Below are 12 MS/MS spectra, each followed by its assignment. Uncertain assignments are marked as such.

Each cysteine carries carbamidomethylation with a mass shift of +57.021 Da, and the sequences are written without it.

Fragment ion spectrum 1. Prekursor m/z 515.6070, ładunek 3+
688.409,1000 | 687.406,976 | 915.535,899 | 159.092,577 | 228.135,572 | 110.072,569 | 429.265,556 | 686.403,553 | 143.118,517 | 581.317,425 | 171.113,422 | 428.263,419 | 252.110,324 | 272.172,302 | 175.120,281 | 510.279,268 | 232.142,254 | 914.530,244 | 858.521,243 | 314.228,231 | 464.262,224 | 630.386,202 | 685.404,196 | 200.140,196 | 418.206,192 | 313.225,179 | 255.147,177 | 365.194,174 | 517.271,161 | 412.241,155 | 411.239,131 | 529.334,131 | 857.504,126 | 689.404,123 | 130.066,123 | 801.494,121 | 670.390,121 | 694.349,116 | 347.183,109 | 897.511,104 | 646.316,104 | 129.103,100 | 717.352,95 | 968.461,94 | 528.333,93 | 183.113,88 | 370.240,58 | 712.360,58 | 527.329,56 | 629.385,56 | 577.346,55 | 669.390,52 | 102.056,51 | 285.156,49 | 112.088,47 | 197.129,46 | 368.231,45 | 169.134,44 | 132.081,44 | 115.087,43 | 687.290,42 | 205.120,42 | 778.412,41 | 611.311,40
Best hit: HNIVLGGSWATHPR
Assignment confidence: confident, 99%
Chemical formula: C69H105N23O18; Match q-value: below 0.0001
Identified fragments: 110.072 [immonium H] | 112.088 [immonium R-NH3] | 159.092 [immonium W] | 175.120 [y1] | 205.120 [y3^2] | 228.135 [int. LGG] | 252.110 [b2] | 255.147 [y2-NH3] | 272.172 [y2] | 347.183 [b3-H2O] | 365.194 [b3] | 464.262 [b4] | 510.279 [y4] | 577.346 [b5] | 581.317 [y5]

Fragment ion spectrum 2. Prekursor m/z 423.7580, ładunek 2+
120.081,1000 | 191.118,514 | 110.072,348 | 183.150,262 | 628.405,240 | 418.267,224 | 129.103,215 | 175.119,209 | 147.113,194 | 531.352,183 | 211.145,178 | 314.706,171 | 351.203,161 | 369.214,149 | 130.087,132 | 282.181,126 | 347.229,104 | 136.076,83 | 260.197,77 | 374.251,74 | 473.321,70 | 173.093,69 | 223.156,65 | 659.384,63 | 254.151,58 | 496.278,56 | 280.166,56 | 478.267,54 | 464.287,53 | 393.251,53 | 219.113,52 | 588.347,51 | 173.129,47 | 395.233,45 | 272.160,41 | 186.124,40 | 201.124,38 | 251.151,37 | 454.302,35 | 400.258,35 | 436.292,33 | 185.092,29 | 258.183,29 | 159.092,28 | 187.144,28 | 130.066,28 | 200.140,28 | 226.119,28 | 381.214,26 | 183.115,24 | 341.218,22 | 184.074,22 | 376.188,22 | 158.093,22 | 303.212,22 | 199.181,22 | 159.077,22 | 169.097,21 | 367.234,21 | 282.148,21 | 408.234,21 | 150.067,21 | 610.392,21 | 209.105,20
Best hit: AFPLASIK
Assignment confidence: confident, 99%
Chemical formula: C41H67N9O10; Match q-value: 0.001
Identified fragments: 120.081 [immonium F] | 129.103 [y1-H2O] | 130.087 [y1-NH3] | 147.113 [y1] | 159.077 [int. AS] | 183.150 [int. PL-CO] | 191.118 [a2] | 201.124 [y4-NH3^2] | 211.145 [int. PL] | 219.113 [b2] | 254.151 [int. LAS-H2O] | 260.197 [y2] | 272.160 [int. LAS] | 282.181 [int. PLA] | 314.706 [y6^2] | 347.229 [y3] | 369.214 [int. PLAS] | 400.258 [y4-H2O] | 418.267 [y4] | 531.352 [y5] | 610.392 [y6-H2O] | 628.405 [y6]

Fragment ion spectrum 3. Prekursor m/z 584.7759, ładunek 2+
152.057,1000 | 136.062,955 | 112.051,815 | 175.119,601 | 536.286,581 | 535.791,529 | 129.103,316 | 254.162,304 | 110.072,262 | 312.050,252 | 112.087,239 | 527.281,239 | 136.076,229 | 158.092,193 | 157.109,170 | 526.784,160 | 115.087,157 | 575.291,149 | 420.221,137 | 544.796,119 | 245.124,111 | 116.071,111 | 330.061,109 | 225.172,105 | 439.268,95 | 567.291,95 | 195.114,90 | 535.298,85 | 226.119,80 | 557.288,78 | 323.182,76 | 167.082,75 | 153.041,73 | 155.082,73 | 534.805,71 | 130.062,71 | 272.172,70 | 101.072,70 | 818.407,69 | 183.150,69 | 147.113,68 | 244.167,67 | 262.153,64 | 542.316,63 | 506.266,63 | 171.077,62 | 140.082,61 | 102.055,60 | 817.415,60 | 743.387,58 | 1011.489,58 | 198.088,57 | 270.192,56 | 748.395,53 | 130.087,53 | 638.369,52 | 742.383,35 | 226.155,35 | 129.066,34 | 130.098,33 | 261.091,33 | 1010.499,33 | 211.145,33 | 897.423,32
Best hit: RPS[+79.9663]ITNGTSR
Assignment confidence: confident, 98%
Chemical formula: C43H78N17O19P; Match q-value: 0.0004
Identified fragments: 112.087 [immonium R-NH3] | 157.109 [y1-H2O] | 158.092 [y1-NH3] | 175.119 [y1] | 245.124 [y2-NH3] | 254.162 [b2] | 262.153 [y2] | 323.182 [b3-H3PO4] | 420.221 [y4] | 535.791 [parent-H3PO4^2] | 748.395 [y7] | 817.415 [y8-H3PO4]

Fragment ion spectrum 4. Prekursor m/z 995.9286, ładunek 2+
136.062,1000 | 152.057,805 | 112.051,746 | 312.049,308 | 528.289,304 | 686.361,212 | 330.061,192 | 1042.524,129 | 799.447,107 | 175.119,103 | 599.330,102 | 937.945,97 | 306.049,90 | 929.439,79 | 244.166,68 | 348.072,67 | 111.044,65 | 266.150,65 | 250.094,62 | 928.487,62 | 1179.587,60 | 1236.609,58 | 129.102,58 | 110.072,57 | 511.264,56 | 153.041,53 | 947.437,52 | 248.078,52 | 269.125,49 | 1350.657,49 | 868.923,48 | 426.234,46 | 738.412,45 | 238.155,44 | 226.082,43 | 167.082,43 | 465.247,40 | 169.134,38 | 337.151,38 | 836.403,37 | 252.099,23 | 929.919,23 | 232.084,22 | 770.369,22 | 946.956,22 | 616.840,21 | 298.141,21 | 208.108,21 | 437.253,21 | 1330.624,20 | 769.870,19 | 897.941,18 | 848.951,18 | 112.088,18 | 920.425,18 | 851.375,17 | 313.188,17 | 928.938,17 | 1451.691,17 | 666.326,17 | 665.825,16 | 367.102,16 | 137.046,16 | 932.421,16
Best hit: S[+79.9663]SPTSTNGHNEISAPQQR
Assignment confidence: tentative, 50%
Not ruled out: SS[+79.9663]PTSTNGHNEISAPQQR (tentative, 40%)
Identified fragments (top candidate): 110.072 [immonium H] | 112.088 [immonium R-NH3] | 175.119 [y1] | 511.264 [y4-NH3] | 528.289 [y4] | 599.330 [y5] | 686.361 [y6] | 769.870 [y14^2] | 770.369 [y14^2 isotope] | 799.447 [y7] | 851.375 [b9-H3PO4] | 868.923 [y16^2] | 928.487 [y8] | 946.956 [parent-H3PO4^2] | 1042.524 [y9] | 1179.587 [y10] | 1236.609 [y11] | 1350.657 [y12] | 1451.691 [y13]

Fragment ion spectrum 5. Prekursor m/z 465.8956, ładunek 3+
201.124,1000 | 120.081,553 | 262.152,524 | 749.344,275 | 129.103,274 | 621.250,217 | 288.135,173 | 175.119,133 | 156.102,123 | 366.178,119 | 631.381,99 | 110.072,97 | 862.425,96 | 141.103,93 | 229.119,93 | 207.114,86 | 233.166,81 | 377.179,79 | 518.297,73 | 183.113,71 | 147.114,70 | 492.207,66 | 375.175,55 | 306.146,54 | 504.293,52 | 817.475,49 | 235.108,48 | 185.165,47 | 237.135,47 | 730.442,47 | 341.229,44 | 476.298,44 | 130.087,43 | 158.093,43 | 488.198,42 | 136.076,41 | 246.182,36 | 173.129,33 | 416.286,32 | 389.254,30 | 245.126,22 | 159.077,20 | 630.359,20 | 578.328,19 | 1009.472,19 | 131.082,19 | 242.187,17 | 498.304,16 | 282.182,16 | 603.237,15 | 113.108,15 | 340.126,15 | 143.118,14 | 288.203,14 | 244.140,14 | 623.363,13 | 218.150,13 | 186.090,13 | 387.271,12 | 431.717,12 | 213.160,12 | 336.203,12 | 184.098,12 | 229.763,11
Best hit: DIASFIKEDDSR
Assignment confidence: confident, 99%
Chemical formula: C59H94N16O23; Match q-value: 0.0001
Identified fragments: 120.081 [immonium F] | 131.082 [int. AS-CO] | 158.093 [y1-NH3] | 159.077 [int. AS] | 175.119 [y1] | 201.124 [a2] | 207.114 [int. SF-CO] | 229.119 [b2] | 235.108 [int. SF] | 242.187 [int. IK] | 244.140 [y2-H2O] | 245.126 [y2-NH3] | 262.152 [y2] | 288.135 [int. ASF-H2O] | 306.146 [int. ASF] | 375.175 [y6^2] | 377.179 [y3] | 389.254 [int. FIK] | 431.717 [y7^2] | 488.198 [int. KEDD] | 492.207 [y4] | 518.297 [int. FIKE] | 603.237 [y5-H2O] | 621.250 [y5] | 749.344 [y6] | 862.425 [y7]

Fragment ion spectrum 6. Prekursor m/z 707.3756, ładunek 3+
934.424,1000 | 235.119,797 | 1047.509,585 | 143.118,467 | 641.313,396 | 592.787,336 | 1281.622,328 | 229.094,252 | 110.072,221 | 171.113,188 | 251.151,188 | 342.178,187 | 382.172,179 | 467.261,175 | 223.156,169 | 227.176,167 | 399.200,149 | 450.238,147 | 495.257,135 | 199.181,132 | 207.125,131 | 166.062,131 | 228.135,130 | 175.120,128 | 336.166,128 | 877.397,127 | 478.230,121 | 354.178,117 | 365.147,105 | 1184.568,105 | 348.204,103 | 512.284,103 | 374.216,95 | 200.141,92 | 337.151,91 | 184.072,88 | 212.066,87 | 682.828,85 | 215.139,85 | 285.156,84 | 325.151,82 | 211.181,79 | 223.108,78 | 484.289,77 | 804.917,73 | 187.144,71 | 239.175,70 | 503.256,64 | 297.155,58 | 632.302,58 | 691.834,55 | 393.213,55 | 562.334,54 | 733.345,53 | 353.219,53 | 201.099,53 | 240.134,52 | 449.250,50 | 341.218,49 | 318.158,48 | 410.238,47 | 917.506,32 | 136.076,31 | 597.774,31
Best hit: GLNNIILTPHIGGSTEEAQR
Assignment confidence: confident, 99%
Chemical formula: C90H150N28O31; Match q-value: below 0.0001
Identified fragments: 110.072 [immonium H] | 143.118 [a2] | 171.113 [b2] | 175.120 [y1] | 187.144 [int. LT-CO] | 199.181 [int. II-CO] | 200.141 [int. LN-CO] | 201.099 [int. NN-CO] | 207.125 [int. PH-CO] | 215.139 [int. LT] | 223.156 [int. HI-CO] | 227.176 [int. II] | 228.135 [int. LN] | 229.094 [int. NN] | 235.119 [int. PH] | 251.151 [int. HI] | 285.156 [b3] | 318.158 [int. TPH-H2O] | 336.166 [int. TPH] | 341.218 [int. NII] | 342.178 [int. LNN] | 348.204 [int. PHI] | 374.216 [y3] | 382.172 [b4-NH3] | 399.200 [b4] | 449.250 [int. LTPH] | 484.289 [a5] | 495.257 [b5-NH3] | 503.256 [y4] | 512.284 [b5] | 592.787 [y11^2] | 632.302 [y5] | 641.313 [y12^2] | 682.828 [y13-H2O^2] | 691.834 [y13^2] | 733.345 [y6] | 804.917 [y15^2] | 877.397 [y8] | 934.424 [y9] | 1047.509 [y10] | 1184.568 [y11] | 1281.622 [y12]

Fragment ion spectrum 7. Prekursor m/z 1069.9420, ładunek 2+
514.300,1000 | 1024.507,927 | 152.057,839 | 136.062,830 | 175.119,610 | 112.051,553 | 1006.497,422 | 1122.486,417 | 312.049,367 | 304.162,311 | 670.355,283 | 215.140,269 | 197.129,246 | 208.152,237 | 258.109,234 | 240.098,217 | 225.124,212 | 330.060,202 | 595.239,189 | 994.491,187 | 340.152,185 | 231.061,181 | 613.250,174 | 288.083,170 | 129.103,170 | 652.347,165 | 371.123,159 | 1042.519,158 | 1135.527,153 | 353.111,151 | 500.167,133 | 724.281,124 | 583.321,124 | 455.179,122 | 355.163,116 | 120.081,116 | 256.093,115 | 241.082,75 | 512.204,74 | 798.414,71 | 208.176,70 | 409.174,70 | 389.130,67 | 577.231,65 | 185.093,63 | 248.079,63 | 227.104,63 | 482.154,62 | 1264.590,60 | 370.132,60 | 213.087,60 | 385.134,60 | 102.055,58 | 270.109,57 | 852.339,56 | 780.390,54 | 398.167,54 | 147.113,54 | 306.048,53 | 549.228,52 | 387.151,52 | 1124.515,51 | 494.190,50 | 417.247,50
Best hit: ELDDGTEQEPEQSS[+79.9663]PLER
Assignment confidence: fairly confident, 85%
Chemical formula: C83H132N23O41P
Identified fragments: 102.055 [a1] | 175.119 [y1] | 215.140 [a2] | 225.124 [b2-H2O] | 288.083 [int. DDG] | 304.162 [y2] | 340.152 [b3-H2O] | 355.163 [int. QEP] | 387.151 [int. EQE] | 389.130 [int. DDGT] | 417.247 [y3] | 455.179 [b4-H2O] | 512.204 [b5-H2O] | 514.300 [y4] | 583.321 [y5-H3PO4] | 613.250 [b6-H2O] | 670.355 [y6-H3PO4] | 798.414 [y7-H3PO4] | 1024.507 [y9-H3PO4] | 1122.486 [y9]

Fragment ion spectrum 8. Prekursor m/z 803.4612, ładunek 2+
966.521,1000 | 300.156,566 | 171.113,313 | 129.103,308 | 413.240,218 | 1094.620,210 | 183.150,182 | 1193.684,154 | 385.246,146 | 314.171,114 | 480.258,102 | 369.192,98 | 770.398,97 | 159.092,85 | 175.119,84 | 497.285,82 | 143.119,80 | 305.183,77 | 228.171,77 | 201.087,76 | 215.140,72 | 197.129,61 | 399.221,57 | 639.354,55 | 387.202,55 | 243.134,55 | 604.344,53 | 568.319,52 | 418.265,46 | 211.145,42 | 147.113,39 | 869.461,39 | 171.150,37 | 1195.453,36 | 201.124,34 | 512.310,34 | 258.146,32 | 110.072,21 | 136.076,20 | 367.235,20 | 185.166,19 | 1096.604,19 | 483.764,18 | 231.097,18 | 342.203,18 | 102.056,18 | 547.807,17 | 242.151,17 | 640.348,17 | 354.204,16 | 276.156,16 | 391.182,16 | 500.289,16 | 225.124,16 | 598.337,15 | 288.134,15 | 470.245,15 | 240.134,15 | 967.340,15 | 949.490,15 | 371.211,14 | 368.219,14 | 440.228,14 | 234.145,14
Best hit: VAEIVKPVMAAPGPAR
Assignment confidence: confident, 99%
Chemical formula: C72H124N20O19S; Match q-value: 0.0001
Identified fragments: 102.056 [immonium E] | 143.119 [a2] | 171.113 [b2] | 175.119 [y1] | 197.129 [int. PV] | 201.087 [int. AE] | 215.140 [int. EI-CO] | 225.124 [int. EI-H2O] | 228.171 [int. VK] | 240.134 [int. AAP] | 243.134 [int. EI] | 300.156 [b3] | 314.171 [int. AEI] | 342.203 [int. EIV] | 385.246 [a4] | 413.240 [b4] | 470.245 [int. PVMAA] | 480.258 [y5-NH3] | 483.764 [y10^2] | 497.285 [y5] | 512.310 [b5] | 547.807 [y11^2] | 568.319 [y6] | 639.354 [y7] | 770.398 [y8] | 869.461 [y9] | 949.490 [y10-NH3] | 966.521 [y10] | 1094.620 [y11] | 1193.684 [y12]

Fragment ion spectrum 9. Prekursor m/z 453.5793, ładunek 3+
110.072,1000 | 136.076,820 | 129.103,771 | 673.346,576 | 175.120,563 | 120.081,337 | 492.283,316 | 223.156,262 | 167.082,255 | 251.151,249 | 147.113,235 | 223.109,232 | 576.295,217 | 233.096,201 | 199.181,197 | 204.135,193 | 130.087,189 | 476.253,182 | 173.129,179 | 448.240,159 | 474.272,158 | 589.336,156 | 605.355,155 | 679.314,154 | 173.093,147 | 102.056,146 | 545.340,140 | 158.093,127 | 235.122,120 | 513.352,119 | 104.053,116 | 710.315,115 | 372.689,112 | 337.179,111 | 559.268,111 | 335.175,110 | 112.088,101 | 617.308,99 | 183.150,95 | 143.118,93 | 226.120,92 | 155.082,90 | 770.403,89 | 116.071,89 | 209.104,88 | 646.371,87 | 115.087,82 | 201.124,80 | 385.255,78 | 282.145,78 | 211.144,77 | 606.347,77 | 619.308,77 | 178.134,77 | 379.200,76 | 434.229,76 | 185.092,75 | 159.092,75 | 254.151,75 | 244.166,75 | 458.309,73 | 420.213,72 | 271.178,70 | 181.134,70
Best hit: SYKIPPPQCLR
Assignment confidence: confident, 99%
Chemical formula: C61H99N17O16S; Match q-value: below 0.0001
Identified fragments: 112.088 [immonium R-NH3] | 136.076 [immonium Y] | 158.093 [y1-NH3] | 175.120 [y1] | 223.109 [a2] | 233.096 [b2-H2O] | 271.178 [y2-NH3] | 337.179 [y5^2] | 379.200 [b3] | 434.229 [y7^2] | 448.240 [y3] | 474.272 [b4-H2O] | 492.283 [b4] | 559.268 [y4-NH3] | 576.295 [y4] | 589.336 [b5] | 673.346 [y5] | 770.403 [y6]

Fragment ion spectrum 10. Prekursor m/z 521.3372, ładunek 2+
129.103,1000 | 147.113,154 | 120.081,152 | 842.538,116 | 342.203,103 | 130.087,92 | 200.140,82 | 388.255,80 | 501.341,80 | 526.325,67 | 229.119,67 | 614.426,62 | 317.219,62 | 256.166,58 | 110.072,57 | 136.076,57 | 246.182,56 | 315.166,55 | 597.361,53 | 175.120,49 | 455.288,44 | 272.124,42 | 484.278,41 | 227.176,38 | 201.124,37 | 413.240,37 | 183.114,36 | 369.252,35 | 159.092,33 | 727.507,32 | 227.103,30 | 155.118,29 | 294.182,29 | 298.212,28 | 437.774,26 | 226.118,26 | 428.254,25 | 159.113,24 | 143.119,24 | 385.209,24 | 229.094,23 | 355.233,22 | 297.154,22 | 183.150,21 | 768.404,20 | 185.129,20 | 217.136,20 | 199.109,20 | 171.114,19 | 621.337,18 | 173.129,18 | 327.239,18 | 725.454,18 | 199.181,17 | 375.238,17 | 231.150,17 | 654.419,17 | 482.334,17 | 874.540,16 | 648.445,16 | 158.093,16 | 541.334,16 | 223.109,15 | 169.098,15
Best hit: AKDLILAAVK
Assignment confidence: confident, 99%
Chemical formula: C48H88N12O13; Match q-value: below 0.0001
Identified fragments: 129.103 [y1-H2O] | 130.087 [y1-NH3] | 147.113 [y1] | 183.114 [b2-NH3] | 200.140 [b2] | 246.182 [y2] | 256.166 [int. LAA] | 297.154 [b3-H2O] | 298.212 [int. ILA] | 315.166 [b3] | 317.219 [y3] | 342.203 [int. DLI] | 355.233 [int. LAAV] | 369.252 [int. ILAA] | 388.255 [y4] | 428.254 [b4] | 455.288 [int. DLIL] | 501.341 [y5] | 541.334 [b5] | 614.426 [y6] | 654.419 [b6] | 725.454 [b7] | 727.507 [y7] | 842.538 [y8]

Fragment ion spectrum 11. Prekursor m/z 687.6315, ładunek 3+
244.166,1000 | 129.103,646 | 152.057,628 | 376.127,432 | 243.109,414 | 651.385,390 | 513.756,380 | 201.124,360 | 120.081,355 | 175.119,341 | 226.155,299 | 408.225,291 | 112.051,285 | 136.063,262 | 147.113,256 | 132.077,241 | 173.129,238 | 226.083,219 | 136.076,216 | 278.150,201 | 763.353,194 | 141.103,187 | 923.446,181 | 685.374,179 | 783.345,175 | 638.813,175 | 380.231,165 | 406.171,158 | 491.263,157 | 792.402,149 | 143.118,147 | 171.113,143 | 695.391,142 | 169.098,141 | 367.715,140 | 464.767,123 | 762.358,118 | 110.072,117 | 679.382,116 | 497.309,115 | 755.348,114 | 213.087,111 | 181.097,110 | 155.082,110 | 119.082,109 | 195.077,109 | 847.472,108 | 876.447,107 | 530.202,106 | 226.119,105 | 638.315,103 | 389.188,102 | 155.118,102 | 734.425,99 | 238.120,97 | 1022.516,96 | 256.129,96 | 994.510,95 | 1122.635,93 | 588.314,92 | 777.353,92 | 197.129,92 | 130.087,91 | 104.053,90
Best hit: NQYTFDS[+79.9663]VPPT[+79.9663]PGPGVPK
Assignment confidence: leaning, 80%
Not ruled out: NQYT[+79.9663]FDSVPPT[+79.9663]PGPGVPK (doubtful, 10%)
Identified fragments (top candidate): 120.081 [immonium F] | 129.103 [y1-H2O] | 130.087 [y1-NH3] | 136.076 [immonium Y] | 147.113 [y1] | 226.083 [b2-NH3] | 226.155 [y2-H2O] | 243.109 [b2] | 244.166 [y2] | 367.715 [y8-H3PO4^2] | 376.127 [int. PPT[+79.9663]] | 406.171 [b3] | 408.225 [int. PGPGV] | 464.767 [y10-H3PO4^2] | 497.309 [y5] | 513.756 [y10^2] | 530.202 [int. PPT[+79.9663]PG] | 651.385 [y7] | 734.425 [y8-H3PO4]

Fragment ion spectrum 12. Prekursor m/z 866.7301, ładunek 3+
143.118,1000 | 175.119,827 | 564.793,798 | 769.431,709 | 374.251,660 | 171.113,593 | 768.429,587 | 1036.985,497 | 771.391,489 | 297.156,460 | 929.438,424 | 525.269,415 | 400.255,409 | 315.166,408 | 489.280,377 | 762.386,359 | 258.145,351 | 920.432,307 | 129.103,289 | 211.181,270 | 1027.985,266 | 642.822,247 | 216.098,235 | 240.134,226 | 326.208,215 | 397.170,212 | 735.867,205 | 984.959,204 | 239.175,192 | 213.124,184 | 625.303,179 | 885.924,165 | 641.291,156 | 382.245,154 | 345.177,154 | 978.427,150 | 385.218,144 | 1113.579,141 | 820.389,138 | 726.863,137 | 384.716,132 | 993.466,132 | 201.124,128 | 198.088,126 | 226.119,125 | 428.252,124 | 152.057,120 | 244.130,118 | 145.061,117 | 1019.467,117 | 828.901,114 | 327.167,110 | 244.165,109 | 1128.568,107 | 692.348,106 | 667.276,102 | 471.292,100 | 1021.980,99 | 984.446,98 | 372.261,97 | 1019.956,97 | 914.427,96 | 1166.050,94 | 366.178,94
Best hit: GLSGLSQSNDASVSS[+79.9663]PAAERDDAKR
Assignment confidence: leaning, 75%
Not ruled out: GLSGLSQSNDASVS[+79.9663]SPAAERDDAKR (doubtful, 25%)
Identified fragments (top candidate): 143.118 [a2] | 145.061 [int. SG] | 171.113 [b2] | 175.119 [y1] | 198.088 [int. SQ-H2O] | 201.124 [int. LS] | 216.098 [int. SQ] | 240.134 [b3-H2O] | 258.145 [b3] | 297.156 [b4-H2O] | 315.166 [b4] | 345.177 [int. SGLS] | 374.251 [y3] | 400.255 [a5] | 428.252 [b5] | 489.280 [y4] | 564.793 [y10^2] | 642.822 [y12-H3PO4^2] | 692.348 [y13-H3PO4^2] | 735.867 [y14-H3PO4^2] | 771.391 [y15-H3PO4^2] | 828.901 [y16-H3PO4^2] | 885.924 [y17-H3PO4^2] | 929.438 [y18-H3PO4^2] | 978.427 [y18^2] | 993.466 [y19-H3PO4^2] | 1036.985 [y20-H3PO4^2] | 1128.568 [y10]

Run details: Sample origin: Neurospora crassa. The peptides result from digestion with trypsin. The mass spectrometer used for acquisition was Q Exactive.